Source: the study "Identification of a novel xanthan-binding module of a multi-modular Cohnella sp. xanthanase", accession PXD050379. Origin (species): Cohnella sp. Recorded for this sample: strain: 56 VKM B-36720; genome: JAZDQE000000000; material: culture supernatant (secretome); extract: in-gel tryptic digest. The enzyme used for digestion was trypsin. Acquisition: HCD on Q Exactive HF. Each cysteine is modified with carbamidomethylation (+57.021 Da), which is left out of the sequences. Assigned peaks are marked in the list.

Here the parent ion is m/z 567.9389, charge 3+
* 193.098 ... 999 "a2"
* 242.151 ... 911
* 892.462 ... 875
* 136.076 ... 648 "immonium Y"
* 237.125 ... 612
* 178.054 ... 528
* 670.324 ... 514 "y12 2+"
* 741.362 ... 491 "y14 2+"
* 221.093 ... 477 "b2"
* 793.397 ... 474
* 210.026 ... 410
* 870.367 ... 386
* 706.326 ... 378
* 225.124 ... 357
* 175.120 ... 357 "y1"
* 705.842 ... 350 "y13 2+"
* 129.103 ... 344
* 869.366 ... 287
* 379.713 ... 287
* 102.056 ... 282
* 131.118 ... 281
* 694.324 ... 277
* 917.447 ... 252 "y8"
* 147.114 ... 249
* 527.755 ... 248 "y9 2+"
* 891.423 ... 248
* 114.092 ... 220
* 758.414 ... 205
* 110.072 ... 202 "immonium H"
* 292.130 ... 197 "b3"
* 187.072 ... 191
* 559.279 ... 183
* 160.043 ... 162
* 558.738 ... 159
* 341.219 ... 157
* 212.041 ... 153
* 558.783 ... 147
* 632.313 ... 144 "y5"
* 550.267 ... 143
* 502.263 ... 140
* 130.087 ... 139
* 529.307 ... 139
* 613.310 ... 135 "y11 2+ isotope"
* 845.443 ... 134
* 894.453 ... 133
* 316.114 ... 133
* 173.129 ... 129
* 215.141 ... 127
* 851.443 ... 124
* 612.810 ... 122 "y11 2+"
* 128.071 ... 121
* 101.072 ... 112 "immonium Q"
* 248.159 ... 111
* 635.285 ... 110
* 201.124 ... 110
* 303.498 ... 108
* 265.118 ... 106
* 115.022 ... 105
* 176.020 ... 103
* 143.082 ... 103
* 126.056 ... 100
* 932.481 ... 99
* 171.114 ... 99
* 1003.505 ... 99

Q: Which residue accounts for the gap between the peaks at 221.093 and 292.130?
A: The separation is 71.037, consistent with alanine (A) at residue mass 71.037.

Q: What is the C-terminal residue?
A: Arginine [R].

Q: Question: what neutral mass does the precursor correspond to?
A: Evaluating 3 × (m/z − 1.00728) gives 1700.795 Da.

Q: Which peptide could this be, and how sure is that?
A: GYAADGLHGDLSQNQR (prob. 99%)

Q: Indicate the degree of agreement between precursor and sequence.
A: The error is +4.8 ppm relative to the theoretical m/z of 567.9362.